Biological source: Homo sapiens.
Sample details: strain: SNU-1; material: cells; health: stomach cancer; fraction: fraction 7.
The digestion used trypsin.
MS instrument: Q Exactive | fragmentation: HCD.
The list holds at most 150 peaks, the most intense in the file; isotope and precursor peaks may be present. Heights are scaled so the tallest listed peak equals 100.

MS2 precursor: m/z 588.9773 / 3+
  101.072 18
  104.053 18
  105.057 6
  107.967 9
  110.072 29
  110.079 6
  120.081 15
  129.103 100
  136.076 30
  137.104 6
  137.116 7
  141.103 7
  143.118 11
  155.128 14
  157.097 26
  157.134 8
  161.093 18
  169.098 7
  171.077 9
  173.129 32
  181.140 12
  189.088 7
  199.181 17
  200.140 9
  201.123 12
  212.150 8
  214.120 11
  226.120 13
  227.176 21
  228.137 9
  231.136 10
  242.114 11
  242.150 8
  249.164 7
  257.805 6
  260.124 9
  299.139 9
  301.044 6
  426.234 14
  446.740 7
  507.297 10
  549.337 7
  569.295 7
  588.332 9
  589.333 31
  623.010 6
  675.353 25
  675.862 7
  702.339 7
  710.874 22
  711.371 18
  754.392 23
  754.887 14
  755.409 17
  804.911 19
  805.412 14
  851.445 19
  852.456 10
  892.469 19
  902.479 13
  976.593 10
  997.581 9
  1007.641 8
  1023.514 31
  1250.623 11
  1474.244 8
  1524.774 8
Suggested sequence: GVTSAVNIMHSSLQQGK[Label:13C(6)15N(2)]
Reliability: high, 99%
Competing matches: -
Formula: C67[13C]6H125N21[15N]2O25S | Precursor mass error: +1.2 ppm | Matched intensity: 59% | Bonds covered: 10 of 16 | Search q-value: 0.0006 | From protein: Conserved oligomeric Golgi complex subunit 4 (COG4, Q9H9E3) | Protein positions: 512-528 | Organism: Homo sapiens | Precursor neutral mass: 1763.910 Da
Annotation:
* 129.103 = a2
* 173.129 = internal-VT-CO
* 1023.514 = y9
* 110.072 = imm(H)
* 157.097 = b2
* 675.353 = y12(2+)
* 754.392 = y14(2+)
* 710.874 = y13(2+)
* 892.469 = y8
* 804.911 = y15(2+)
* 101.072 = imm(Q)
* 711.371 = y13(2+) 13C
* 161.093 = internal-TS-CO
* 104.053 = imm(M)
* 755.409 = y7
* 155.128 = y1
* 754.887 = y14(2+) 13C
* 805.412 = y15(2+) 13C
* 226.120 = y4-NH3(2+)
* 201.123 = internal-VT
* 214.120 = internal-VN
* 242.114 = internal-TSA-H2O
* 1250.623 = y11
* 171.077 = internal-TS-H2O
* 260.124 = internal-TSA
* 242.150 = internal-LQ
* 212.150 = y2
* 137.116 = y1-H2O
* 189.088 = internal-TS
* 446.740 = y8(2+)